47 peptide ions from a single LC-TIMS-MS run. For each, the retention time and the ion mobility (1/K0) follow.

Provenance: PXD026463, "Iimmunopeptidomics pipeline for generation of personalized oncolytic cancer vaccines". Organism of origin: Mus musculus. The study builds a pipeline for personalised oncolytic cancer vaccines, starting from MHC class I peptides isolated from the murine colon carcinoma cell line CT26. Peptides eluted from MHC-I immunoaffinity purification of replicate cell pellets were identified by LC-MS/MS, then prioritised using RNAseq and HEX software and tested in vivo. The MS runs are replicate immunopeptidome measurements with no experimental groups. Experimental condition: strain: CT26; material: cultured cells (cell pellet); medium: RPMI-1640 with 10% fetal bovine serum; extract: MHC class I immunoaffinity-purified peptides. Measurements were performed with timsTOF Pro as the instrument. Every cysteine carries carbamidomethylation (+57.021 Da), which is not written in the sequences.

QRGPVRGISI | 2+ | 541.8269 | 13.0 min | 0.901
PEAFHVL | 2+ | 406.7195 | 19.7 min | 0.779
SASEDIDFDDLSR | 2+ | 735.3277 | 20.1 min | 1.022
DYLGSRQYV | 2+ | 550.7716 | 17.0 min | 0.897
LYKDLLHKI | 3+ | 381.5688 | 17.4 min | 0.736
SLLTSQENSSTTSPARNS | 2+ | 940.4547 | 13.3 min | 1.147
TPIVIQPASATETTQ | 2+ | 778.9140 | 20.0 min | 1.049
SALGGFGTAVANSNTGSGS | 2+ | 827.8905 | 20.2 min | 1.094
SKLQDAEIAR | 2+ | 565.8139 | 10.4 min | 0.924
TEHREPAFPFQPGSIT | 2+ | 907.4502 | 20.9 min | 1.126
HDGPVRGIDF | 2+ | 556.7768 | 16.5 min | 0.887
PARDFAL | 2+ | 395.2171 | 16.4 min | 0.767
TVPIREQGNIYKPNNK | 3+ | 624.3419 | 11.3 min | 0.911
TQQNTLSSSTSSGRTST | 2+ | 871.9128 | 9.6 min | 1.103
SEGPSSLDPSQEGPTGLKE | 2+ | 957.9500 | 17.4 min | 1.151
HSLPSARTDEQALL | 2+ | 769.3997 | 16.4 min | 1.058
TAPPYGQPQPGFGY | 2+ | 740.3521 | 21.4 min | 1.008
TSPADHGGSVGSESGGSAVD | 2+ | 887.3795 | 11.2 min | 1.087
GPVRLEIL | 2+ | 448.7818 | 22.1 min | 0.818
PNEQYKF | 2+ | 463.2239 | 16.4 min | 0.809
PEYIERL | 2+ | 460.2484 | 17.4 min | 0.829
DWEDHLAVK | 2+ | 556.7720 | 15.8 min | 0.902
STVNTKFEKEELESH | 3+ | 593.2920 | 12.0 min | 0.901
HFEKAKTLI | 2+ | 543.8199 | 11.1 min | 0.938
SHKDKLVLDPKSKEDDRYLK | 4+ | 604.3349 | 10.5 min | 0.906
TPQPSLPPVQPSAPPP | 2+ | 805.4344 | 21.4 min | 1.067
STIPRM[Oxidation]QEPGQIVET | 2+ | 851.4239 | 15.5 min | 1.082
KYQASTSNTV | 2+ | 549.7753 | 8.1 min | 0.881
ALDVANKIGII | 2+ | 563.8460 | 23.5 min | 0.919
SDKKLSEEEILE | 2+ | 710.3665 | 15.1 min | 1.007
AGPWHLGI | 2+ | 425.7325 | 21.8 min | 0.794
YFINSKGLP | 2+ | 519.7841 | 19.7 min | 0.872
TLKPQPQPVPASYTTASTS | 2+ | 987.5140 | 15.9 min | 1.199
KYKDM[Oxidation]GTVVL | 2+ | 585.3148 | 12.1 min | 0.949
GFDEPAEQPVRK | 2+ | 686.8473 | 14.6 min | 0.999
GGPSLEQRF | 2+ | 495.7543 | 15.0 min | 0.832
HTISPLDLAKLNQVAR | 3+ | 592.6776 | 20.5 min | 0.944
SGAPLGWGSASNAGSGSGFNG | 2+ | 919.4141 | 22.0 min | 1.114
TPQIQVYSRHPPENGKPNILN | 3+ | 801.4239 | 14.9 min | 0.986
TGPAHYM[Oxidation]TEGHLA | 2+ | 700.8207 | 10.5 min | 1.021
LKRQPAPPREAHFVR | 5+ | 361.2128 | 9.4 min | 0.750
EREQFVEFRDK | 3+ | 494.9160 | 12.4 min | 0.800
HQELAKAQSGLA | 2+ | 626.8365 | 10.3 min | 0.979
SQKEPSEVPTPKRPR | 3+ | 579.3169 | 9.2 min | 0.904
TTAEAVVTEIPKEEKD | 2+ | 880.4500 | 16.0 min | 1.190
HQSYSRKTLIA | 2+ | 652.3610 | 9.3 min | 1.008
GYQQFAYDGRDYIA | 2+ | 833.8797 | 20.5 min | 1.069